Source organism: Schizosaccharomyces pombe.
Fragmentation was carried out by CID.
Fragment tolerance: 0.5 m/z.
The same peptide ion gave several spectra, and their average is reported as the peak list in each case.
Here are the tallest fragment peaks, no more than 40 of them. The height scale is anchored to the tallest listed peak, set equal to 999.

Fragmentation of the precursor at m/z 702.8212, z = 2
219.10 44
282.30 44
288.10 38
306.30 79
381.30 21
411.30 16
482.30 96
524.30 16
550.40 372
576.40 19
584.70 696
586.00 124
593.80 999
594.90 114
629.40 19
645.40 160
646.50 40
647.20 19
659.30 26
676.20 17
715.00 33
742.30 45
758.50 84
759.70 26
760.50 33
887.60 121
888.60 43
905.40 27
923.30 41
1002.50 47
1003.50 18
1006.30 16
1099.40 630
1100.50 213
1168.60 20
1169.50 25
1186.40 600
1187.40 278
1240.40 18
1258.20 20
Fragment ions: 219.10 (b(2)), 288.10 (b(3)-18), 306.30 (b(3)), 381.30 (y(3)), 482.30 (y(4)), 550.40 (y(9)^2+), 593.80 (y(10)^2+), 645.40 (y(5)), 646.50 (y(5) iso1), 647.20 (b(6)), 659.30 (y(11)^2+), 742.30 (b(7)-18), 758.50 (y(6)), 760.50 (b(7)), 887.60 (y(7)), 888.60 (y(7) iso1), 905.40 (b(8)-18), 923.30 (b(8)), 1002.50 (y(8)), 1003.50 (y(8) iso1), 1099.40 (y(9)), 1100.50 (y(9) iso1), 1168.60 (y(10)-18), 1186.40 (y(10))
Best hit: SMSPDELYTYAK - very high
Mods: none
Chemical formula: C62H93N13O22S
Calculated mass: 1403.6279 Da
Explained intensity: 72%
Source protein: Probable pyridoxal 5'-phosphate synthase subunit PDX1 (snz1, O14027)
Species: Schizosaccharomyces pombe
Order not shown by the fragments: Y10-K12